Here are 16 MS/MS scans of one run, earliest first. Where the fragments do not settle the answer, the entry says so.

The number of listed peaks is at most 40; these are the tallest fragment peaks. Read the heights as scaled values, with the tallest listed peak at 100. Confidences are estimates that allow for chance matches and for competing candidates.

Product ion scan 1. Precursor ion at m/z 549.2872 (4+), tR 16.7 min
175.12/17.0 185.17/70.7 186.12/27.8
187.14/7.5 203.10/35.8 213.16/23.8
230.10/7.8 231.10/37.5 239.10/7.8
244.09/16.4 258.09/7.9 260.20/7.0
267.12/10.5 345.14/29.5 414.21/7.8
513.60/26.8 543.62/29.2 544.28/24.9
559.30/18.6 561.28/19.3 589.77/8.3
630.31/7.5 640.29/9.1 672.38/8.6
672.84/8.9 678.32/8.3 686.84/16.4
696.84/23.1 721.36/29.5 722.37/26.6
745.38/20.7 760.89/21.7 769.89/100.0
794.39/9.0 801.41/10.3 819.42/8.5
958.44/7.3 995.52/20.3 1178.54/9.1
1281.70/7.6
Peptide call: VLTENVPC[Carbamidomethyl]GTKGTTC[Carbamidomethyl]SKTIK 90%
Precursor error: +2.9 ppm
Fragment annotation:
175.12/17.0[?] 185.17/70.7[a2] 186.12/27.8[?]
187.14/7.5[?] 203.10/35.8[?] 213.16/23.8[b2]
230.10/7.8[?] 231.10/37.5[?] 239.10/7.8[?]
244.09/16.4[?] 258.09/7.9[?] 260.20/7.0[y2]
267.12/10.5[?] 345.14/29.5[internal TEN] 414.21/7.8[?]
513.60/26.8[y14^3] 543.62/29.2[?] 544.28/24.9[?]
559.30/18.6[?] 561.28/19.3[?] 589.77/8.3[?]
630.31/7.5[?] 640.29/9.1[?] 672.38/8.6[?]
672.84/8.9[?] 678.32/8.3[?] 686.84/16.4[?]
696.84/23.1[?] 721.36/29.5[y13^2] 722.37/26.6[?]
745.38/20.7[?] 760.89/21.7[y14-H2O^2] 769.89/100.0[y14^2]
794.39/9.0[?] 801.41/10.3[?] 819.42/8.5[y15^2]
958.44/7.3[?] 995.52/20.3[y9] 1178.54/9.1[?]
1281.70/7.6[?]

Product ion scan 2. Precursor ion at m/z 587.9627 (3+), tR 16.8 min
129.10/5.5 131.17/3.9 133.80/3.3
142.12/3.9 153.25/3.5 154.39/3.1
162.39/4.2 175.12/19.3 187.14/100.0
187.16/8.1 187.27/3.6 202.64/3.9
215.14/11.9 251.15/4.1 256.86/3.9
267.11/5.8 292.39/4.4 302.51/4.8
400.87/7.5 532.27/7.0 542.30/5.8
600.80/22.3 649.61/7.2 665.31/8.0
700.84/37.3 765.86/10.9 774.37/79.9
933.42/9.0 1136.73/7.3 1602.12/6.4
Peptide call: TIFAEHISDEC[Carbamidomethyl]KRR 65% or TIFAEHLSDEC[Carbamidomethyl]KRR 25%
These differ only by I and L, which have the same mass.
Fragment annotation under the best match:
129.10/5.5[?] 131.17/3.9[?] 133.80/3.3[?]
142.12/3.9[?] 153.25/3.5[?] 154.39/3.1[?]
162.39/4.2[?] 175.12/19.3[y1] 187.14/100.0[a2]
187.16/8.1[?] 187.27/3.6[?] 202.64/3.9[?]
215.14/11.9[b2] 251.15/4.1[internal HI] 256.86/3.9[?]
267.11/5.8[?] 292.39/4.4[?] 302.51/4.8[?]
400.87/7.5[?] 532.27/7.0[y8^2] 542.30/5.8[?]
600.80/22.3[y9^2] 649.61/7.2[?] 665.31/8.0[y10^2]
700.84/37.3[y11^2] 765.86/10.9[y12-NH3^2] 774.37/79.9[y12^2]
933.42/9.0[y7-NH3] 1136.73/7.3[?] 1602.12/6.4[?]

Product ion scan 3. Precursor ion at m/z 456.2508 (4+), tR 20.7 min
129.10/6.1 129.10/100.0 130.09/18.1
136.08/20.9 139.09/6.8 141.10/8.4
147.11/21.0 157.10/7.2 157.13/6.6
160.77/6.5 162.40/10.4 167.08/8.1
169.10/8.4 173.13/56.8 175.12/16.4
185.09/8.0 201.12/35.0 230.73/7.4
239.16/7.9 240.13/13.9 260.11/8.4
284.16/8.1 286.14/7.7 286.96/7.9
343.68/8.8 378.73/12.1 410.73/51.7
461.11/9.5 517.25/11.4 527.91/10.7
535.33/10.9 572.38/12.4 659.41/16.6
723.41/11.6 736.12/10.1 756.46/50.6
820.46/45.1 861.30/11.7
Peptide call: MQKEITSLAPSTM[Oxidation]KIK 90%
Precursor error: +0.1 ppm
Fragment annotation:
129.10/6.1[?] 129.10/100.0[y1-H2O] 130.09/18.1[y1-NH3]
136.08/20.9[?] 139.09/6.8[?] 141.10/8.4[?]
147.11/21.0[y1] 157.10/7.2[?] 157.13/6.6[?]
160.77/6.5[?] 162.40/10.4[?] 167.08/8.1[?]
169.10/8.4[?] 173.13/56.8[?] 175.12/16.4[?]
185.09/8.0[?] 201.12/35.0[?] 230.73/7.4[?]
239.16/7.9[?] 240.13/13.9[?] 260.11/8.4[b2]
284.16/8.1[?] 286.14/7.7[internal PST] 286.96/7.9[?]
343.68/8.8[?] 378.73/12.1[y7-CH4SO^2] 410.73/51.7[y7^2]
461.11/9.5[?] 517.25/11.4[b4] 527.91/10.7[?]
535.33/10.9[y4] 572.38/12.4[y5-CH4SO] 659.41/16.6[y6-CH4SO]
723.41/11.6[y6] 736.12/10.1[?] 756.46/50.6[y7-CH4SO]
820.46/45.1[y7] 861.30/11.7[?]

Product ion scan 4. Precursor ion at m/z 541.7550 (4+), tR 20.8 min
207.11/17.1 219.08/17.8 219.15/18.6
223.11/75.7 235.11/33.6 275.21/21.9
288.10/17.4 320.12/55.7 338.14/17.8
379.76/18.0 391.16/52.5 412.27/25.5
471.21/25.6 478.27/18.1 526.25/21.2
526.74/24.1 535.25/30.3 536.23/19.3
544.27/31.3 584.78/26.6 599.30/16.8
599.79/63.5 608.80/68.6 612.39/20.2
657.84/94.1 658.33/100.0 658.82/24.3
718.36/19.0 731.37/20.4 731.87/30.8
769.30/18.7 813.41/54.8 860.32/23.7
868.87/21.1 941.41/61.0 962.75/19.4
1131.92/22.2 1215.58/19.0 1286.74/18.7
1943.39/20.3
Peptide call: MSSYAYFVQTC[Carbamidomethyl]REEHKK 85% or anything else 15%
Precursor error: +1.5 ppm
Fragment annotation:
207.11/17.1[?] 219.08/17.8[b2] 219.15/18.6[?]
223.11/75.7[?] 235.11/33.6[?] 275.21/21.9[y2]
288.10/17.4[b3-H2O] 320.12/55.7[internal SSY-H2O] 338.14/17.8[internal SSY]
379.76/18.0[?] 391.16/52.5[?] 412.27/25.5[y3]
471.21/25.6[?] 478.27/18.1[?] 526.25/21.2[?]
526.74/24.1[?] 535.25/30.3[?] 536.23/19.3[?]
544.27/31.3[y8^2] 584.78/26.6[?] 599.30/16.8[y9-H2O^2]
599.79/63.5[y9-NH3^2] 608.80/68.6[?] 612.39/20.2[?]
657.84/94.1[y10^2] 658.33/100.0[y10^2 M+1] 658.82/24.3[?]
718.36/19.0[?] 731.37/20.4[y11^2] 731.87/30.8[y11^2 M+1]
769.30/18.7[?] 813.41/54.8[?] 860.32/23.7[?]
868.87/21.1[?] 941.41/61.0[?] 962.75/19.4[?]
1131.92/22.2[?] 1215.58/19.0[y9] 1286.74/18.7[?]
1943.39/20.3[?]

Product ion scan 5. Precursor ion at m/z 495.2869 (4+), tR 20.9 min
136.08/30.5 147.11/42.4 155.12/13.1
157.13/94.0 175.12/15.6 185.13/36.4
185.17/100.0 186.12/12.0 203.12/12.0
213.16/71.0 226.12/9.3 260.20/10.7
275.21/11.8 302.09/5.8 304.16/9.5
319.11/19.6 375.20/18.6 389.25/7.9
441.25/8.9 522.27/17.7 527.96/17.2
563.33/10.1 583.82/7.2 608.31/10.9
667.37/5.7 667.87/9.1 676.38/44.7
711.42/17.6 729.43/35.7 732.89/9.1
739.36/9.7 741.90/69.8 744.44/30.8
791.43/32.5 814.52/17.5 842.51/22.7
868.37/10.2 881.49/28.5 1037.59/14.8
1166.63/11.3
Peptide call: ALVLVMGKEGVHGGQLNKK 99%
Precursor error: -0.4 ppm
Fragment annotation:
136.08/30.5[?] 147.11/42.4[y1] 155.12/13.1[?]
157.13/94.0[a2] 175.12/15.6[?] 185.13/36.4[b2]
185.17/100.0[internal LV-CO] 186.12/12.0[internal GK] 203.12/12.0[?]
213.16/71.0[internal LV] 226.12/9.3[?] 260.20/10.7[?]
275.21/11.8[y2] 302.09/5.8[?] 304.16/9.5[?]
319.11/19.6[?] 375.20/18.6[?] 389.25/7.9[y3]
441.25/8.9[y8^2] 522.27/17.7[?] 527.96/17.2[y15^3]
563.33/10.1[?] 583.82/7.2[y11^2] 608.31/10.9[?]
667.37/5.7[y13-H2O^2] 667.87/9.1[y13-NH3^2] 676.38/44.7[y13^2]
711.42/17.6[?] 729.43/35.7[?] 732.89/9.1[y14-H2O^2]
739.36/9.7[?] 741.90/69.8[y14^2] 744.44/30.8[y7]
791.43/32.5[y15^2] 814.52/17.5[?] 842.51/22.7[?]
868.37/10.2[?] 881.49/28.5[y8] 1037.59/14.8[y10]
1166.63/11.3[y11]

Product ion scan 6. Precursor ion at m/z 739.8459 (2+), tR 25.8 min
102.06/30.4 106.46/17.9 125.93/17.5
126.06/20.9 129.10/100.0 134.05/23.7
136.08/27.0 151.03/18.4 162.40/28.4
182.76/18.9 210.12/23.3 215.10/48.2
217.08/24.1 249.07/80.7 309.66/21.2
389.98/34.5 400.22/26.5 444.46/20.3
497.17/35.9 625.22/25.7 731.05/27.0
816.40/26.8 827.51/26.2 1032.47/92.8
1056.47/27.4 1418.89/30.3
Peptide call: DGKVVSETSEVVDD 90%
Precursor error: -0.8 ppm
Fragment annotation:
102.06/30.4[E immonium] 106.46/17.9[?] 125.93/17.5[?]
126.06/20.9[?] 129.10/100.0[?] 134.05/23.7[y1]
136.08/27.0[?] 151.03/18.4[?] 162.40/28.4[?]
182.76/18.9[?] 210.12/23.3[?] 215.10/48.2[?]
217.08/24.1[?] 249.07/80.7[y2] 309.66/21.2[?]
389.98/34.5[?] 400.22/26.5[b4] 444.46/20.3[?]
497.17/35.9[?] 625.22/25.7[?] 731.05/27.0[?]
816.40/26.8[b8] 827.51/26.2[?] 1032.47/92.8[b10]
1056.47/27.4[?] 1418.89/30.3[?]

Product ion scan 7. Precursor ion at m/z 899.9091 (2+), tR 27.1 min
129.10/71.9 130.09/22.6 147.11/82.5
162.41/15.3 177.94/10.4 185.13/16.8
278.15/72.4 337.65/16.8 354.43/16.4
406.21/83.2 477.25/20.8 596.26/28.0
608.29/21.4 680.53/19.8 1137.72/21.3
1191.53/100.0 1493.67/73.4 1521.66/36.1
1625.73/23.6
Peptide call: LAEQAERYDDMAGAMK 90%
Precursor error: +0.6 ppm
Fragment annotation:
129.10/71.9[y1-H2O] 130.09/22.6[y1-NH3] 147.11/82.5[y1]
162.41/15.3[?] 177.94/10.4[?] 185.13/16.8[b2]
278.15/72.4[y2] 337.65/16.8[?] 354.43/16.4[?]
406.21/83.2[y4] 477.25/20.8[y5] 596.26/28.0[b10^2]
608.29/21.4[y6] 680.53/19.8[?] 1137.72/21.3[?]
1191.53/100.0[b10] 1493.67/73.4[a14] 1521.66/36.1[b14]
1625.73/23.6[?]

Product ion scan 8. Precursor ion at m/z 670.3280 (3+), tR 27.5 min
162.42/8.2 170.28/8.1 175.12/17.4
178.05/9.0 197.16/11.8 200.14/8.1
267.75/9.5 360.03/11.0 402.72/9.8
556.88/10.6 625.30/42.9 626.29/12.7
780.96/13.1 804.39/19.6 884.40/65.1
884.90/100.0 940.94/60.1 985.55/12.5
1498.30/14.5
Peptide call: KLC[Carbamidomethyl]MNIC[Carbamidomethyl]VGESGDRLTR 90%
Precursor error: -1.5 ppm
Fragment annotation:
162.42/8.2[?] 170.28/8.1[?] 175.12/17.4[y1]
178.05/9.0[?] 197.16/11.8[?] 200.14/8.1[?]
267.75/9.5[?] 360.03/11.0[?] 402.72/9.8[y7^2]
556.88/10.6[?] 625.30/42.9[y11^2] 626.29/12.7[?]
780.96/13.1[?] 804.39/19.6[y14^2] 884.40/65.1[y15^2]
884.90/100.0[y15^2 M+1] 940.94/60.1[y16^2] 985.55/12.5[?]
1498.30/14.5[?]

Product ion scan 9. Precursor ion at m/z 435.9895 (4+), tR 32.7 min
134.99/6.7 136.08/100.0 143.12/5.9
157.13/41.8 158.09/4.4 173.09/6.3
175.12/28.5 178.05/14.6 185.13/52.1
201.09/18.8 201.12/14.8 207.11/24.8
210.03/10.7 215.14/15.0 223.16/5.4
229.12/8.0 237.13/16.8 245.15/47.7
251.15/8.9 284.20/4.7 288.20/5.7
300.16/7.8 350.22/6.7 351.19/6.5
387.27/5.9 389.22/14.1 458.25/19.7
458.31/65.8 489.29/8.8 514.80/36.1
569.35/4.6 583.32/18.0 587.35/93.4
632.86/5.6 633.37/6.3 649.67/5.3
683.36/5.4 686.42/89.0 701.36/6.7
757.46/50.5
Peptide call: YAEIVHLTLPDGTRR 99%
Precursor error: -1.7 ppm
Fragment annotation:
134.99/6.7[?] 136.08/100.0[Y immonium] 143.12/5.9[?]
157.13/41.8[?] 158.09/4.4[y1-NH3] 173.09/6.3[?]
175.12/28.5[y1] 178.05/14.6[?] 185.13/52.1[?]
201.09/18.8[?] 201.12/14.8[?] 207.11/24.8[a2]
210.03/10.7[?] 215.14/15.0[?] 223.16/5.4[?]
229.12/8.0[?] 237.13/16.8[?] 245.15/47.7[y4^2]
251.15/8.9[?] 284.20/4.7[?] 288.20/5.7[?]
300.16/7.8[?] 350.22/6.7[internal IVH] 351.19/6.5[y6^2]
387.27/5.9[?] 389.22/14.1[y10^3] 458.25/19.7[y8^2]
458.31/65.8[?] 489.29/8.8[y4] 514.80/36.1[y9^2]
569.35/4.6[?] 583.32/18.0[y10^2] 587.35/93.4[?]
632.86/5.6[y11^2] 633.37/6.3[?] 649.67/5.3[?]
683.36/5.4[y6-H2O] 686.42/89.0[?] 701.36/6.7[y6]
757.46/50.5[?]

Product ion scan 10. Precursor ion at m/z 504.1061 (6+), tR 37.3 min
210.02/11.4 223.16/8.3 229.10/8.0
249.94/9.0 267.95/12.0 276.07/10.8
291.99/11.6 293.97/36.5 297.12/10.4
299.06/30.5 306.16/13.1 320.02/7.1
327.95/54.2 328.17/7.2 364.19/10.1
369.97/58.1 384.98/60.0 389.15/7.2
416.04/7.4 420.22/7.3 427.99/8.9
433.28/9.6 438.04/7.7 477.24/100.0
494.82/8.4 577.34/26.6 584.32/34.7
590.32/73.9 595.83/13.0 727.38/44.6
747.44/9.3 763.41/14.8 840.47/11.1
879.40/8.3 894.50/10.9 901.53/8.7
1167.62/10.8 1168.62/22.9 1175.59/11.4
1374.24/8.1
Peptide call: VTQGQEPAHLMSLFKGKPMVIHLGGTSR 60% or anything else 40%
Fragment annotation:
210.02/11.4[?] 223.16/8.3[?] 229.10/8.0[?]
249.94/9.0[?] 267.95/12.0[?] 276.07/10.8[?]
291.99/11.6[?] 293.97/36.5[?] 297.12/10.4[?]
299.06/30.5[?] 306.16/13.1[internal PAH] 320.02/7.1[?]
327.95/54.2[?] 328.17/7.2[internal PMV] 364.19/10.1[y7^2]
369.97/58.1[?] 384.98/60.0[?] 389.15/7.2[?]
416.04/7.4[?] 420.22/7.3[y4] 427.99/8.9[?]
433.28/9.6[?] 438.04/7.7[?] 477.24/100.0[y5]
494.82/8.4[?] 577.34/26.6[?] 584.32/34.7[y11^2]
590.32/73.9[y6] 595.83/13.0[?] 727.38/44.6[y7]
747.44/9.3[?] 763.41/14.8[?] 840.47/11.1[y8]
879.40/8.3[?] 894.50/10.9[?] 901.53/8.7[?]
1167.62/10.8[y11] 1168.62/22.9[?] 1175.59/11.4[?]
1374.24/8.1[?]

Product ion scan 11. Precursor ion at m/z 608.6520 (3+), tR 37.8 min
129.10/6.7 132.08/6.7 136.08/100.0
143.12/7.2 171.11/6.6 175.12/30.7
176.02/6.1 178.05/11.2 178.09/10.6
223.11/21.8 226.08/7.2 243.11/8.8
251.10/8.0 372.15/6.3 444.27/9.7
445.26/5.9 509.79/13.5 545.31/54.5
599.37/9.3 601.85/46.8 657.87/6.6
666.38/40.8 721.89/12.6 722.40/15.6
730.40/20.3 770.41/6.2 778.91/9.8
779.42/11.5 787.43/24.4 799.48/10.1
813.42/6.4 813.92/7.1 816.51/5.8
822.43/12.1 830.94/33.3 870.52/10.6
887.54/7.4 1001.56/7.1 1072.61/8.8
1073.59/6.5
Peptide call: YSNQEIAMATVTALRR 99%
Precursor error: -1.0 ppm
Fragment annotation:
129.10/6.7[?] 132.08/6.7[?] 136.08/100.0[Y immonium]
143.12/7.2[?] 171.11/6.6[?] 175.12/30.7[y1]
176.02/6.1[?] 178.05/11.2[?] 178.09/10.6[?]
223.11/21.8[a2] 226.08/7.2[?] 243.11/8.8[internal NQ]
251.10/8.0[b2] 372.15/6.3[internal NQE] 444.27/9.7[y8^2]
445.26/5.9[?] 509.79/13.5[y9^2] 545.31/54.5[y10^2]
599.37/9.3[?] 601.85/46.8[y11^2] 657.87/6.6[?]
666.38/40.8[y12^2] 721.89/12.6[y13-NH3^2] 722.40/15.6[y13-NH3^2 M+1]
730.40/20.3[y13^2] 770.41/6.2[?] 778.91/9.8[y14-NH3^2]
779.42/11.5[y14-NH3^2 M+1] 787.43/24.4[y14^2] 799.48/10.1[y7-NH3]
813.42/6.4[?] 813.92/7.1[?] 816.51/5.8[y7]
822.43/12.1[y15-NH3^2] 830.94/33.3[y15^2] 870.52/10.6[y8-NH3]
887.54/7.4[y8] 1001.56/7.1[y9-NH3] 1072.61/8.8[?]
1073.59/6.5[?]

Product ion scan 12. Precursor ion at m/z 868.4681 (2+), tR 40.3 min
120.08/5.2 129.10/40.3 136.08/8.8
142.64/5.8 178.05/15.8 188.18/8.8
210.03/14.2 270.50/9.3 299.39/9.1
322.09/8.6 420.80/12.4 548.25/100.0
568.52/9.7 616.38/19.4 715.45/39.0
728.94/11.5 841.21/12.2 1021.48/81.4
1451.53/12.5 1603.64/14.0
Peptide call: KGVLFAVPGAFTPGC[Carbamidomethyl]SK 60% or anything else 40%
Fragment annotation:
120.08/5.2[F immonium] 129.10/40.3[y1-H2O] 136.08/8.8[?]
142.64/5.8[?] 178.05/15.8[?] 188.18/8.8[?]
210.03/14.2[?] 270.50/9.3[?] 299.39/9.1[?]
322.09/8.6[?] 420.80/12.4[?] 548.25/100.0[y5]
568.52/9.7[?] 616.38/19.4[b6] 715.45/39.0[b7]
728.94/11.5[?] 841.21/12.2[?] 1021.48/81.4[y10]
1451.53/12.5[?] 1603.64/14.0[?]

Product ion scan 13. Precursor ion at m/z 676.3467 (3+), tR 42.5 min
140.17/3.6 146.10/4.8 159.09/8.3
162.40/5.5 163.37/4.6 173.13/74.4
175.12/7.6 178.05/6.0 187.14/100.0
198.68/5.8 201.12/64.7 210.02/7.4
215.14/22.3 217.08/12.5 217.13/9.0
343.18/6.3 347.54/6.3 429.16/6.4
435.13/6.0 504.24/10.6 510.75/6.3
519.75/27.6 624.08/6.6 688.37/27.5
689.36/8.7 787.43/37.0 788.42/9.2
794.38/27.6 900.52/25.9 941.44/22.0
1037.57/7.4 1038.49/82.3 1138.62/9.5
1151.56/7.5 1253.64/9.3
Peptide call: TLSETEIDTHLVAIAERE 90%
Precursor error: -1.8 ppm
Fragment annotation:
140.17/3.6[?] 146.10/4.8[?] 159.09/8.3[?]
162.40/5.5[?] 163.37/4.6[?] 173.13/74.4[?]
175.12/7.6[?] 178.05/6.0[?] 187.14/100.0[a2]
198.68/5.8[?] 201.12/64.7[?] 210.02/7.4[?]
215.14/22.3[b2] 217.08/12.5[?] 217.13/9.0[?]
343.18/6.3[?] 347.54/6.3[?] 429.16/6.4[?]
435.13/6.0[?] 504.24/10.6[y4] 510.75/6.3[?]
519.75/27.6[?] 624.08/6.6[?] 688.37/27.5[y6]
689.36/8.7[?] 787.43/37.0[y7] 788.42/9.2[?]
794.38/27.6[?] 900.52/25.9[y8] 941.44/22.0[?]
1037.57/7.4[y9] 1038.49/82.3[?] 1138.62/9.5[y10]
1151.56/7.5[?] 1253.64/9.3[y11]

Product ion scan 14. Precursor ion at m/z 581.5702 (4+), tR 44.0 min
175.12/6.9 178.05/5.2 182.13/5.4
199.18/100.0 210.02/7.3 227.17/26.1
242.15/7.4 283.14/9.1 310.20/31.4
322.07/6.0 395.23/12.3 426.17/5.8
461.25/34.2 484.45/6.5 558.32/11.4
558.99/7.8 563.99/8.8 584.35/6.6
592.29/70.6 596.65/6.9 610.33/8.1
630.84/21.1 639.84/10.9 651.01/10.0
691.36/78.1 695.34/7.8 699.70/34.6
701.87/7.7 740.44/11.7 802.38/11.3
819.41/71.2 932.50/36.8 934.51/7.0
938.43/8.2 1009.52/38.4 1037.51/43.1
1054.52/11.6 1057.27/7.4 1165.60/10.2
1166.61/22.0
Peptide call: LIFYDLRGEGVKLQVMATNR 90%
Precursor error: -0.1 ppm
Fragment annotation:
175.12/6.9[y1] 178.05/5.2[?] 182.13/5.4[?]
199.18/100.0[a2] 210.02/7.3[?] 227.17/26.1[b2]
242.15/7.4[internal LQ] 283.14/9.1[?] 310.20/31.4[?]
322.07/6.0[?] 395.23/12.3[?] 426.17/5.8[internal FYD]
461.25/34.2[y4] 484.45/6.5[?] 558.32/11.4[?]
558.99/7.8[?] 563.99/8.8[?] 584.35/6.6[?]
592.29/70.6[y5] 596.65/6.9[?] 610.33/8.1[?]
630.84/21.1[?] 639.84/10.9[?] 651.01/10.0[?]
691.36/78.1[y6] 695.34/7.8[?] 699.70/34.6[y18^3]
701.87/7.7[y13^2] 740.44/11.7[?] 802.38/11.3[y7-NH3]
819.41/71.2[y7] 932.50/36.8[y8] 934.51/7.0[?]
938.43/8.2[?] 1009.52/38.4[?] 1037.51/43.1[?]
1054.52/11.6[?] 1057.27/7.4[?] 1165.60/10.2[?]
1166.61/22.0[?]

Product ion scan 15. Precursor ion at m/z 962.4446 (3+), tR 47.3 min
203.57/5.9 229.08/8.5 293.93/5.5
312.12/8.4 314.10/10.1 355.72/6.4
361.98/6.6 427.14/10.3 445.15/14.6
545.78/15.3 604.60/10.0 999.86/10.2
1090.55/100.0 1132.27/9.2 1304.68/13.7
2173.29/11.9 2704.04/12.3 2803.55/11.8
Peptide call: [Acetyl]-ADTDLDFTTGESGASATIPMQC[Carbamidomethyl]SALRK 60% or anything else 40%
Fragment annotation:
203.57/5.9[?] 229.08/8.5[b2] 293.93/5.5[?]
312.12/8.4[b3-H2O] 314.10/10.1[?] 355.72/6.4[?]
361.98/6.6[?] 427.14/10.3[?] 445.15/14.6[b4]
545.78/15.3[y9^2] 604.60/10.0[?] 999.86/10.2[?]
1090.55/100.0[y9] 1132.27/9.2[?] 1304.68/13.7[y11]
2173.29/11.9[?] 2704.04/12.3[?] 2803.55/11.8[?]

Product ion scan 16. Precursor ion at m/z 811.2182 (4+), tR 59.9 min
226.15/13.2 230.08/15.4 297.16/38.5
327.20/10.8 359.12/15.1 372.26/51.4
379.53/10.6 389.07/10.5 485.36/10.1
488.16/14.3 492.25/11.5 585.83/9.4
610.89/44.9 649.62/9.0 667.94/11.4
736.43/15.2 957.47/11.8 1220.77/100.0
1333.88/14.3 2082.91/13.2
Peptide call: NDEELNKLLGGVTIAQGGVLPNIQAVLLPKK 60% or anything else 40%
Fragment annotation:
226.15/13.2[internal PK] 230.08/15.4[b2] 297.16/38.5[?]
327.20/10.8[internal LGGV] 359.12/15.1[b3] 372.26/51.4[y3]
379.53/10.6[?] 389.07/10.5[?] 485.36/10.1[?]
488.16/14.3[b4] 492.25/11.5[?] 585.83/9.4[?]
610.89/44.9[y11^2] 649.62/9.0[?] 667.94/11.4[?]
736.43/15.2[?] 957.47/11.8[?] 1220.77/100.0[y11]
1333.88/14.3[?] 2082.91/13.2[?]

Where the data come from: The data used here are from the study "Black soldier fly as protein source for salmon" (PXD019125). Organism: Salmo salar. The study tested how diets with graded levels of black soldier fly larvae meal or paste, replacing part of the protein of a fishmeal and plant protein control diet, affect gut health, immune response and the skin mucus proteome of pre-smolt Atlantic salmon. Seven diets (two controls, three larvae meal levels, two larvae paste levels) were fed to triplicate tanks for seven weeks, and skin mucus from three fish per diet was analysed by label-free proteomics. Skin mucus soluble protein (20 µg in PBS, pH 8 with ammonium bicarbonate) digested with trypsin overnight; nanoLC (Ultimate 3000) coupled to Q Exactive LC-MS/MS; MaxQuant label-free (MaxLFQ) quantification against salmon proteome. Conditions of this sample: material: skin mucus; time: 7 weeks of feeding. Enzyme used for proteolysis: trypsin. MS2 spectra: HCD, acquired on Q Exactive.